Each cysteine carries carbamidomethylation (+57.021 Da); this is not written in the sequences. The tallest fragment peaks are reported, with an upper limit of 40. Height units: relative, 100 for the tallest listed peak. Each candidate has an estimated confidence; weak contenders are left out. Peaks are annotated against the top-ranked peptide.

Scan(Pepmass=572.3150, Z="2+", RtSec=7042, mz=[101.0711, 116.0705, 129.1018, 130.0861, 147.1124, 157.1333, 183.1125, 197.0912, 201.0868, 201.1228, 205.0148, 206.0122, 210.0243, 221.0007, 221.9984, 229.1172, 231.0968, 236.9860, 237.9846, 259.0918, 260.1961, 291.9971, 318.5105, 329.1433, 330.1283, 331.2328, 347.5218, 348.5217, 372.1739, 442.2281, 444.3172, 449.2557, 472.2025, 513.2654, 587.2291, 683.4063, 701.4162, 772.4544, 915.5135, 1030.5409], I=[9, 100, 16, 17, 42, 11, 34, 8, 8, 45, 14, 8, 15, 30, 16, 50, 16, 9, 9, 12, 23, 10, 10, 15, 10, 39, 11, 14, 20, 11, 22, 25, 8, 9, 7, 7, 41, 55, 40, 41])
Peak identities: [(147.1124, "y1+ +K"), (260.1961, "y2+ +L"), (331.2328, "y3+ +A"), (444.3172, "y4+ +I"), (701.4162, "y6+ +EQ"), (772.4544, "y7+ +A"), (915.5135, "y8+ +E(me)"), (1030.5409, "y9+ +D"), (229.1172, "b2+ +LD"), (372.1739, "b3+ +E(me)"), (129.1018, "y1-H2O+"), (130.0861, "y1-NH3+"), (683.4063, "y6-H2O+"), (449.2557, "y8-H2O++"), (201.1228, "a2+"), (201.0868, "internal-AE"), (231.0968, "internal-DE(me)-CO"), (259.0918, "internal-DE(me)"), (329.1433, "internal-AEQ"), (330.1283, "internal-DE(me)A"), (442.2281, "internal-AEQI"), (472.2025, "internal-E(me)AEQ"), (101.0711, "immonium Q")]
Suggested sequence: LDE(me)AEQIALK
How sure: 0.75
Runners-up: LDE(me)AEQLALK, probability 0.15
Precursor neutral mass: 1142.615 Da

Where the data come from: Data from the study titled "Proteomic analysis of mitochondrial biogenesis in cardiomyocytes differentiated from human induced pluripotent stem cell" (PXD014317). Organisms in this study: Homo sapiens and Mus musculus. Conditions of this sample: material: heart; time: neonatal (postnatal day 1); extract: mitochondria-enriched protein extract. Protease: trypsin. What were the spectra measured on? Q Exactive.